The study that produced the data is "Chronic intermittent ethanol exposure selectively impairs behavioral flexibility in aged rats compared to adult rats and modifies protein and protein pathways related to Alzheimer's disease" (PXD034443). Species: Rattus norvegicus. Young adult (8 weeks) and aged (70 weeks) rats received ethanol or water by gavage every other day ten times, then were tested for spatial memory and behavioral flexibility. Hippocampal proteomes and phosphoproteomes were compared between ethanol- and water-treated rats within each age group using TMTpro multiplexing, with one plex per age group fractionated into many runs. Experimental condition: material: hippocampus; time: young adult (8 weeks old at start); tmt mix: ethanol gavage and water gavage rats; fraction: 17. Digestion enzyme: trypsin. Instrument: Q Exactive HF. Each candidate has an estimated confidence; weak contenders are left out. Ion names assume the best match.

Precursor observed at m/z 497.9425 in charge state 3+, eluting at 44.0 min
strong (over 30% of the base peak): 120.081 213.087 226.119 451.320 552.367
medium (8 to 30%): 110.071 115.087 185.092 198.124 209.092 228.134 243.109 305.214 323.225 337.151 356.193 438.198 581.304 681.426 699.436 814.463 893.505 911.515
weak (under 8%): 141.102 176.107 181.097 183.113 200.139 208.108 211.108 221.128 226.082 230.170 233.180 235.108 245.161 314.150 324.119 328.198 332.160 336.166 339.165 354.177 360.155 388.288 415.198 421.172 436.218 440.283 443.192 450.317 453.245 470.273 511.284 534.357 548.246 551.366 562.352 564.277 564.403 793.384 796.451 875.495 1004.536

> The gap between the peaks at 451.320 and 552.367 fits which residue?
The match is threonine (T): gap 101.047, residue mass 101.048.

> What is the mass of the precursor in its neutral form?
1490.806 Da. Working: subtract the proton mass 1.00728 from the m/z, then multiply by 3.

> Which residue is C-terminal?
Lysine, written K.

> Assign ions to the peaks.
mz,ion
120.081,F immonium
185.092,int PD-CO
198.124,int QP-CO
200.139,a2
211.108,b2-NH3
213.087,int PD
226.119,int QP
228.134,b2
243.109,int NQ
305.214,tag ion
328.198,a3
339.165,b3-NH3
354.177,int QPQ
356.193,b3
360.155,int PDF
436.218,b4-NH3
438.198,int PQPD
451.320,y1
453.245,b4
511.284,y6-H2O^2+
534.357,y2-H2O
552.367,y2
564.277,b5-NH3
581.304,b5
681.426,y3-H2O
699.436,y3
793.384,b7
796.451,y4-H2O
814.463,y4
893.505,y5-H2O
911.515,y5

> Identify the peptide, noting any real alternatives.
LNQPQPDFTK(+304.21) (confident, 99%)

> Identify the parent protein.
Unconventional myosin-Id (Myo1d, Q63357), residues 985 to 994.